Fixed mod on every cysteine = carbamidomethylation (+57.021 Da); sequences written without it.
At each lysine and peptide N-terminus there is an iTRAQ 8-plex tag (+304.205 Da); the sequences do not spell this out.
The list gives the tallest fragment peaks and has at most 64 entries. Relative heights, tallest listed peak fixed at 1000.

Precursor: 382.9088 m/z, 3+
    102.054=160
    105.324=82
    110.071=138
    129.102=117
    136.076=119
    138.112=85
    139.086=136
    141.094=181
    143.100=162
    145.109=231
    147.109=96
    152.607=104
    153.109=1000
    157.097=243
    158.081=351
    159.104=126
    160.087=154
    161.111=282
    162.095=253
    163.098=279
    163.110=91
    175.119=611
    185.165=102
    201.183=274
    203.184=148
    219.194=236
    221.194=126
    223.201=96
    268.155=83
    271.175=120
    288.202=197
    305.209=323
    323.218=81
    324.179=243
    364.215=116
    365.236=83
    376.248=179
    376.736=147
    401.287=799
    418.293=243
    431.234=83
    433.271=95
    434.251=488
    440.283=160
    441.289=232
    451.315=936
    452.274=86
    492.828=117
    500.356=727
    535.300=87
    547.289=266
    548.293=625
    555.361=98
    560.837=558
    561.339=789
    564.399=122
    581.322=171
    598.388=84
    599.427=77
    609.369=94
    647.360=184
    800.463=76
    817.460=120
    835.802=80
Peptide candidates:
1. AGDVVIIR - 99%
Mods: only the fixed ones | Chemical formula: C44[13C]7H91N14[15N]O14 | Precursor error: -2.6 ppm | Bond coverage: 7 of 7 | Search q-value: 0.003 | Taxon: Phaeodactylum tricornutum | Order taken from the database: none
Explained peaks:
- y1, 175.119
- y2-NH3, 271.175
- y2, 288.202
- b1, 376.248
- y3, 401.287
- b2, 433.271
- y4, 500.356
- b3, 548.293
- y5, 599.427
- b4, 647.360

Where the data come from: Derived from Phaeodactylum tricornutum. Proteins were proteolysed with trypsin. Instrument of acquisition: LTQ Orbitrap Velos.